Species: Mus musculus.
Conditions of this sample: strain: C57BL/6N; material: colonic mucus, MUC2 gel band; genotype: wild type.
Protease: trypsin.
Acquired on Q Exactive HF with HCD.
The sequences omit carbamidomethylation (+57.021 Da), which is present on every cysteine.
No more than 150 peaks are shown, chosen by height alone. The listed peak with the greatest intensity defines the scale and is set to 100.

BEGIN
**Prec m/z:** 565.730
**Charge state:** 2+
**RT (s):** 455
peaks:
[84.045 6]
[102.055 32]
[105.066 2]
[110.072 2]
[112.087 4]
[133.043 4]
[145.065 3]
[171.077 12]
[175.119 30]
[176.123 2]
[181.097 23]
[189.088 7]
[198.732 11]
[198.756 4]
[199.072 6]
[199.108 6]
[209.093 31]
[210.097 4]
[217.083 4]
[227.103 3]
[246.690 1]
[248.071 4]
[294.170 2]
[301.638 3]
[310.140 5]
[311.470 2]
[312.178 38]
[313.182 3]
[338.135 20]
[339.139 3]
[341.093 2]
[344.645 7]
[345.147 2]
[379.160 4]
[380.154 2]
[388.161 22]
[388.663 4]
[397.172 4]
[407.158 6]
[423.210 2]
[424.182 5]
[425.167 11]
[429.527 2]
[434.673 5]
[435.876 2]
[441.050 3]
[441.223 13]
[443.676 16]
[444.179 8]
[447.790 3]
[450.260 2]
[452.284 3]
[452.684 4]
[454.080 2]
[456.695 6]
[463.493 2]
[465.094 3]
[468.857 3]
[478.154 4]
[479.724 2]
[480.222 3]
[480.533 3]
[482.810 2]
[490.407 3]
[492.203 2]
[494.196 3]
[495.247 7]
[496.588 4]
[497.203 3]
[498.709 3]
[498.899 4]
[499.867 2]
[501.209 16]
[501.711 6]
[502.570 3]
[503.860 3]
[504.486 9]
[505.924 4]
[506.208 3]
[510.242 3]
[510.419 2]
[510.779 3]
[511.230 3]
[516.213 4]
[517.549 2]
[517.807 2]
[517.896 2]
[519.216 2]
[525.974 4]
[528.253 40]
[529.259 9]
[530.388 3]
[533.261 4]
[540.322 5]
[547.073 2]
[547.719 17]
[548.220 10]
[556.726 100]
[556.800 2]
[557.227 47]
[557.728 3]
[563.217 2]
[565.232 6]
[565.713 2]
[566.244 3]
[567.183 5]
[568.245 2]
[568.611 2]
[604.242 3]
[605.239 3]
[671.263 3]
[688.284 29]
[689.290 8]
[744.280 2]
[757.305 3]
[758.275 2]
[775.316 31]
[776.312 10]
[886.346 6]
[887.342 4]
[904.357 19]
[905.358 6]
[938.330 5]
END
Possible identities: {"EPESCSEHR": "99%"}
Monoisotopic mass: 1129.4458 Da | Bond coverage: 8 of 8 | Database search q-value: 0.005 | Organism: Mus musculus | Measured neutral mass: 1129.445 Da | Specificity: one end was not made by the enzyme
Marked peaks:
175.119,y1
312.178,y2
441.223,y3
528.253,y4
688.284,y5
344.645,y5++
775.316,y6
388.161,y6++
904.357,y7
452.684,y7++
501.209,y8++
227.103,b2
294.170,y2-H2O
423.210,y3-H2O
510.242,y4-H2O
511.230,y4-NH3
671.263,y5-NH3
757.305,y6-H2O
379.160,y6-H2O++
886.346,y7-H2O
443.676,y7-H2O++
492.203,y8-H2O++
209.093,b2-H2O
338.135,b3-H2O
425.167,b4-H2O
938.330,b8-H2O
102.055,a1
199.108,a2
556.726,p-H2O++
189.088,int. ES-CO
199.072,int. ES-H2O
217.083,int. ES
248.071,int. SC
84.045,imm. E-H2O
110.072,imm. H
112.087,imm. R-NH3
133.043,imm. C(cam)
176.123,y1 13C
210.097,b2-H2O 13C
313.182,y2 13C
339.139,b3-H2O 13C
345.147,y5++ 13C
388.663,y6++ 13C
444.179,y7-H2O++ 13C
501.711,y8++ 13C
529.259,y4 13C
557.227,p-H2O++ 13C
557.728,p-H2O++ 13C2
689.290,y5 13C
776.312,y6 13C
887.342,y7-H2O 13C
905.358,y7 13C